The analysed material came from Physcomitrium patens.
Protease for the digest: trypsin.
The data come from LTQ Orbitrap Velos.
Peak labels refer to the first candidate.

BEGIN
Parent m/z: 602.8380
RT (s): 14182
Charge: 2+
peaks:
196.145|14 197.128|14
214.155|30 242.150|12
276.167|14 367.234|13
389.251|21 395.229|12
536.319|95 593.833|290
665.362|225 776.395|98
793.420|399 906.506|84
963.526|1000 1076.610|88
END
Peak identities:
| m/z | ion |
|---|---|
| 214.155 | a2 |
| 242.150 | b2 |
| 276.167 | y2 |
| 389.251 | y3 |
| 395.229 | b4-17 |
| 536.319 | y4 |
| 593.833 | p-18^2+ |
| 665.362 | y5 |
| 776.395 | y6-17 |
| 793.420 | y6 |
| 906.506 | y7 |
| 963.526 | y8 |
| 1076.610 | y9 |
Putative peptide: QLGLQEFLTR, probability 0.99
Formula: C54H89N15O16; Monoisotopic mass: 1203.6612 Da; Precursor mass error: +0.2 ppm; Explained intensity: 98%; Backbone bonds with an ion: 8 of 9; Source protein: LrgB-like protein (LOC112281262, A9SZW4); Order not shown by the fragments: T9-R10